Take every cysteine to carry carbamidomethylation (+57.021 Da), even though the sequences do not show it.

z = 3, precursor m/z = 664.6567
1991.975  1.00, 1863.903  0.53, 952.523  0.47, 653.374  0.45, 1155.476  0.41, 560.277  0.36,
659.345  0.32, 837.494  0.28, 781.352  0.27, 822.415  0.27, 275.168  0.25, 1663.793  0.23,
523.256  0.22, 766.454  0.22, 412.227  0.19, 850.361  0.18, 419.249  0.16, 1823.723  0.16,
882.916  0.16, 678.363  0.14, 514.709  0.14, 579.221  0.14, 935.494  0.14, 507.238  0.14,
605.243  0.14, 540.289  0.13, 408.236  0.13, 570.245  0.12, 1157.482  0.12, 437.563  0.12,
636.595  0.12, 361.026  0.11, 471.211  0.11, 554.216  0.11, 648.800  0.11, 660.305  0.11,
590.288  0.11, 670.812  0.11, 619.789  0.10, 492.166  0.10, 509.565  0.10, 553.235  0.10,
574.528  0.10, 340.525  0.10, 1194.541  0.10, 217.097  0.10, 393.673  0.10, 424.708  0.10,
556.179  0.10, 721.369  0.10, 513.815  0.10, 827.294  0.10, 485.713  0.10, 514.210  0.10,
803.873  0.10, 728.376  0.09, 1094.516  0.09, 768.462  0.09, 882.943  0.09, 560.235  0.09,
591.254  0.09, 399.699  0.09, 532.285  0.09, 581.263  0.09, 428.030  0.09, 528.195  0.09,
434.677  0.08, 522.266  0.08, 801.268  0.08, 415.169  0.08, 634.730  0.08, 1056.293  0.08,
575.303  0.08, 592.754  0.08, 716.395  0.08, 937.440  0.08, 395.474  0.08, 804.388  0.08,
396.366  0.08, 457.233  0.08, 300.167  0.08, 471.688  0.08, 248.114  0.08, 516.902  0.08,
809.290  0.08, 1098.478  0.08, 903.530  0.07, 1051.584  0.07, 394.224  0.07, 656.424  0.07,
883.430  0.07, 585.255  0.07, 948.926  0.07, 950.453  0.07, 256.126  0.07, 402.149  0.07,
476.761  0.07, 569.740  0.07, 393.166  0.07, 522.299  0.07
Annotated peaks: 1863.903 y17 | 952.523 y9 | 653.374 y6 | 1155.476 b11 | 837.494 y8 | 781.352 b8 | 275.168 y3 | 1663.793 y15 | 523.256 b6 | 766.454 y7 | 412.227 y4 | 419.249 y8^2 | 882.916 y16^2 | 935.494 y9-17 | 540.289 y5 | 556.179 internal HEEC | 803.873 y14^2 | 1051.584 y10 | 476.761 y9^2
ID: GAVTGHEECVDALLQHGAK - firm, 99%
Elemental formula: C83H134N26O29S; Precursor error: -2.4 ppm; Matched intensity: 32%; Bond coverage: 14 of 18; Protein: Serine/threonine-protein phosphatase 6 regulatory ankyrin repeat subunit A (ANKRD28, O15084); Location: 693-711; Precursor neutral mass: 1990.948 Da; Order taken from the database: G1-A2, G17-K19

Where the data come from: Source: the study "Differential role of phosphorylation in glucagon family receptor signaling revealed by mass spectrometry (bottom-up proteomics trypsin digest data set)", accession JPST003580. This sample is of Homo sapiens origin. Sample conditions: strain: FreeStyle 293-F; material: cells; treatment: GIP (1-42); dose: 1 µM; time: 10 min. Protease for the digest: trypsin.